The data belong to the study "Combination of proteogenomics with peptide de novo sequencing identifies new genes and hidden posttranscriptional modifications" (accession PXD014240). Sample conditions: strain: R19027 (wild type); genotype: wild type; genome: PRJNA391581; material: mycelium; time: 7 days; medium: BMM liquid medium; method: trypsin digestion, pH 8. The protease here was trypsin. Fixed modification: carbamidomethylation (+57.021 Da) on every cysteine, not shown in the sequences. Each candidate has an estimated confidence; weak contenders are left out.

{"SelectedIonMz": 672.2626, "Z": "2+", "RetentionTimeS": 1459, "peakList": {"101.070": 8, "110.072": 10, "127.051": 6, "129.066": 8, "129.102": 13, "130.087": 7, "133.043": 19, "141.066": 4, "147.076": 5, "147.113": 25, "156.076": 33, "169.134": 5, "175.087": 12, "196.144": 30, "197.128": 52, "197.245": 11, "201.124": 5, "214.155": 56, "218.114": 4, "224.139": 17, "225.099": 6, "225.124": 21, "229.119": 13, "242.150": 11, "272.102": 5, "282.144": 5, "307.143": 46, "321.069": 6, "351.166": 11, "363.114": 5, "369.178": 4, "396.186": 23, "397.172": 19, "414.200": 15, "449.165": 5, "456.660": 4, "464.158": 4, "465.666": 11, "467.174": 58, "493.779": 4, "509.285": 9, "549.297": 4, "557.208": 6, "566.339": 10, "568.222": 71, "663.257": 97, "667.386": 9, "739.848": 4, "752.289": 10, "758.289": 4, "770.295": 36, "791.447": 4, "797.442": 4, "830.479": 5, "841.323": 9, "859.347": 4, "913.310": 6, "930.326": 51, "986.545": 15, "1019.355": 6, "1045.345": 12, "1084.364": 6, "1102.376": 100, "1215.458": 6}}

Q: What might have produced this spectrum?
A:
  QLGDCW(ox)TCCK [fairly confident]

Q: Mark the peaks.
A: 147.113 y1, 307.143 y2, 467.174 y3, 568.222 y4, 770.295 y5, 930.326 y6, 465.666 y6++, 1045.345 y7, 1102.376 y8, 1215.458 y9, 242.150 b2, 414.200 b4, 129.102 y1-H2O, 130.087 y1-NH3, 449.165 y3-H2O, 752.289 y5-H2O, 456.660 y6-H2O++, 1084.364 y8-H2O, 224.139 b2-H2O, 225.124 b2-NH3, 282.144 b3-NH3, 396.186 b4-H2O, 397.172 b4-NH3, 557.208 b5-NH3, 758.289 b6-H2O, 859.347 b7-H2O, 101.070 a1, 214.155 a2, 663.257 precursor-H2O++, 321.069 internal CC, 363.114 internal CW(ox), 464.158 internal CW(ox)T, 133.043 Imm-C(cam)

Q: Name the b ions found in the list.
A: b2 and b4.

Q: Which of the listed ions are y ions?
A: y1, y2, y3, y4, y5, y6, y7, y8 and y9.